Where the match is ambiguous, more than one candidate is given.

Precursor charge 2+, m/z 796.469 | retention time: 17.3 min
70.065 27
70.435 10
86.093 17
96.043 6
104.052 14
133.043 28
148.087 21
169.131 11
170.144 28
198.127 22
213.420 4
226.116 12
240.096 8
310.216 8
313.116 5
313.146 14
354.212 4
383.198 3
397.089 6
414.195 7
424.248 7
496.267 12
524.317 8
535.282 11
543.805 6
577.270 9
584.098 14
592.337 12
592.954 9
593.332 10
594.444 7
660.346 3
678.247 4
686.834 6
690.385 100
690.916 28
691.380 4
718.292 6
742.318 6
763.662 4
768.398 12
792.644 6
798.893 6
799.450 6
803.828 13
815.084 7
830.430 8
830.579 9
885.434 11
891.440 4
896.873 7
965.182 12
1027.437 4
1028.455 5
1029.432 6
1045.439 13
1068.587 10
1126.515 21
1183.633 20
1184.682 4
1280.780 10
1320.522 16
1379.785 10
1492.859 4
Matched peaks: 660.346 = y5+; 543.805 = y9++; 592.337 = y10++ +P; 1379.785 = y12+ +PV; 690.385 = y12++; 1492.859 = y13+ +L; 310.216 = b3+ +VLP; 383.198 = y3-NH3+; 354.212 = PQK internal; 524.317 = PQKAV internal; 70.065 = imm P
Best candidate: VLPVPQKAVPYPQR
Probability correct: 50%
Competing matches: something else (confidence 50%)

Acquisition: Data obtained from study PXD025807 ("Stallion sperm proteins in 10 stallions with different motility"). Taxon: Equus caballus. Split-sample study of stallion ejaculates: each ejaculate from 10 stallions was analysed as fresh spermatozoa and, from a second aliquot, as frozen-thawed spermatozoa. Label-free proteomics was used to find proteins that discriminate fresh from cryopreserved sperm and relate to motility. Experimental condition: material: spermatozoa; method: reversed-phase UHPLC, positive ESI, Q-TOF, auto MS/MS, label-free. Proteolysis was carried out with trypsin. The fragments were produced by CID.